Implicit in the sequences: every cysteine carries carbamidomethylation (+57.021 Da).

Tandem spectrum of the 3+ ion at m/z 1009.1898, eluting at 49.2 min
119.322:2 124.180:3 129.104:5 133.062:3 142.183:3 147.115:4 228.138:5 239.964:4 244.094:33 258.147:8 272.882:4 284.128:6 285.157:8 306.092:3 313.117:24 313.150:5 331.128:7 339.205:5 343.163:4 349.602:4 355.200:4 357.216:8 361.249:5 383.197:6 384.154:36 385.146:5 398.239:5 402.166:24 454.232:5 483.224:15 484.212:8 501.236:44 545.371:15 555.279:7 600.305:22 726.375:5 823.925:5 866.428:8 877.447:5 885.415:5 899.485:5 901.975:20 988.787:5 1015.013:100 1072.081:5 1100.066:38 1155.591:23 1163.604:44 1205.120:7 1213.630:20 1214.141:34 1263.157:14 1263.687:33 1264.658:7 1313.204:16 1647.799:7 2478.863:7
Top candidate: DQSAVVVQGLPEGVAFQHPENYDLATLK (prob. 90%)
Modifications: none
Chemical formula: C135H209N35O44
Backbone bonds with an ion: 13 of 27
Peak identities:
119.322 2 ?
124.180 3 ?
129.104 5 y1-H2O
133.062 3 ?
142.183 3 ?
147.115 4 y1
228.138 5 int. VQ
239.964 4 ?
244.094 33 b2
258.147 8 int. SAV
272.882 4 ?
284.128 6 int. PEG
285.157 8 int. VQG
306.092 3 ?
313.117 24 b3-H2O
313.150 5 ?
331.128 7 b3
339.205 5 ?
343.163 4 ?
349.602 4 ?
355.200 4 ?
357.216 8 int. SAVV
361.249 5 y3
383.197 6 int. PEGV
384.154 36 b4-H2O
385.146 5 b4-NH3
398.239 5 ?
402.166 24 b4
454.232 5 int. PEGVA
483.224 15 b5-H2O
484.212 8 b5-NH3
501.236 44 b5
545.371 15 y5
555.279 7 ?
600.305 22 b6
726.375 5 ?
823.925 5 y14++
866.428 8 ?
877.447 5 ?
885.415 5 ?
899.485 5 ?
901.975 20 y16++
988.787 5 ?
1015.013 100 y18++
1072.081 5 ?
1100.066 38 y20++
1155.591 23 y21-NH3++
1163.604 44 y10
1205.120 7 y22-NH3++
1213.630 20 y22++
1214.141 34 y22++ 13C
1263.157 14 y23++
1263.687 33 ?
1264.658 7 ?
1313.204 16 ?
1647.799 7 ?
2478.863 7 ?

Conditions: Species: Homo sapiens. The protease here was trypsin. Fragmentation was carried out by HCD.